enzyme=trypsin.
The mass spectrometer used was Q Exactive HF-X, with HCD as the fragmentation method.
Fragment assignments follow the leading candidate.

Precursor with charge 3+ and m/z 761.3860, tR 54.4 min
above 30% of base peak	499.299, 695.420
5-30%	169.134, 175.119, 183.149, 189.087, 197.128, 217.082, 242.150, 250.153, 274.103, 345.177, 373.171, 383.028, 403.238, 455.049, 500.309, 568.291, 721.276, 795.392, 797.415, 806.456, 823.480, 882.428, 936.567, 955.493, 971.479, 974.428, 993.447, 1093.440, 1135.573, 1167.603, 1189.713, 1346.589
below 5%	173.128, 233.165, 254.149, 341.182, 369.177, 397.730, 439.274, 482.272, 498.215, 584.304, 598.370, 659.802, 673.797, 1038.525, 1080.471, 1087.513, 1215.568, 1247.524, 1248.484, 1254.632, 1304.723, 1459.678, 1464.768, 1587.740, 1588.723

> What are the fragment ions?
175.119 (y1 +R) | 499.299 (y5) | 250.153 (y5++) | 598.370 (y6 +V) | 695.420 (y7 +P) | 823.480 (y8 +Q) | 936.567 (y9 +L) | 1189.713 (y12 +PGV) | 1304.723 (y13 +D) | 955.493 (y19++) | 217.082 (b2 +SE) | 274.103 (b3 +G) | 373.171 (b4 +V) | 721.276 (b8) | 1093.440 (b11 +EKD) | 1247.524 (b13 +PG) | 1346.589 (b14 +V) | 673.797 (b14++) | 1459.678 (b15 +L) | 1587.740 (b16 +Q) | 482.272 (y5-NH3) | 806.456 (y8-NH3) | 189.087 (a2) | 345.177 (a4) | 169.134 (internal-PV-CO) | 197.128 (internal-PV) | 242.150 (internal-LQ) | 254.149 (internal-PGV) | 341.182 (internal-KDP) | 369.177 (internal-DPGV)

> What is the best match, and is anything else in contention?
1. SEGVGTCSEKDPGVLQPVPLGGR: very high, 99%

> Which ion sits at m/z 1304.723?
m/z 1304.723 = y13; the last 13 residues (DPGVLQPVPLGGR), charge 1+.

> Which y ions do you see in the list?
y1, y5, y6, y7, y8, y9, y12, y13 and y19.

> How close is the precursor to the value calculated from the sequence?
Since the calculated m/z is 761.3864, the error works out to -0.5 ppm.